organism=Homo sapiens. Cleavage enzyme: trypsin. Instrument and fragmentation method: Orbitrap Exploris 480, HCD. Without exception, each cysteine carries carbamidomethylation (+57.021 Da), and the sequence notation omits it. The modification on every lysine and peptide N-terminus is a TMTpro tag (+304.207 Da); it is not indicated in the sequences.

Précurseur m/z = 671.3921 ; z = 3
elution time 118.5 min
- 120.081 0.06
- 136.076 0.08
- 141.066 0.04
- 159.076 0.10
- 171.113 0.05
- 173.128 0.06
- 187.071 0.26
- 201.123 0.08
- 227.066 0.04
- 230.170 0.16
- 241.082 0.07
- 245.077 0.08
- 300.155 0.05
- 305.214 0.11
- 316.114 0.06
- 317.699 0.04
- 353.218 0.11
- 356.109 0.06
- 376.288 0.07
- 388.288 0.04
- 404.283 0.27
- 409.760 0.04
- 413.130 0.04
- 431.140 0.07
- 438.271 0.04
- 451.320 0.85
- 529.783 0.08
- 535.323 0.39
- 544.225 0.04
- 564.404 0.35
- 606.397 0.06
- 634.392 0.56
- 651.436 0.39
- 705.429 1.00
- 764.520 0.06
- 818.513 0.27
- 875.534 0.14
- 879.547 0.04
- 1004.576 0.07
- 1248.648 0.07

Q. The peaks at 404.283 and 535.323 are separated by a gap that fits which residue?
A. The residue matching the gap of 131.040 is methionine (M), residue mass 131.040.

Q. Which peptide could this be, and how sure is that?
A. VMVALGEEDLSIK (confidence 0.99)

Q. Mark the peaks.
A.
- y1, 451.320
- y2, 564.404
- y3, 651.436
- y4, 764.520
- y5, 879.547
- b1, 404.283
- b2, 535.323
- b3, 634.392
- b4, 705.429
- b5, 818.513
- b6, 875.534
- b7, 1004.576
- b9, 1248.648
- a1, 376.288
- a3, 606.397
- internal GE-28, 159.076
- internal VA, 171.113
- internal LS-28, 173.128
- internal GE, 187.071
- internal LS, 201.123
- internal ED-18, 227.066
- internal ED, 245.077
- internal LGE, 300.155
- internal GEE, 316.114
- internal GEED, 431.140
- intact tag, 305.214

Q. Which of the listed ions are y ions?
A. y1, y2, y3, y4 and y5.

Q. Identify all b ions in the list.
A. b1, b2, b3, b4, b5, b6, b7 and b9.

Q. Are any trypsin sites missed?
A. There are none.

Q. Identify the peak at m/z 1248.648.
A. The ion b9 gives the peak at m/z 1248.648; it corresponds to the first 9 residues (VMVALGEED), charge 1+.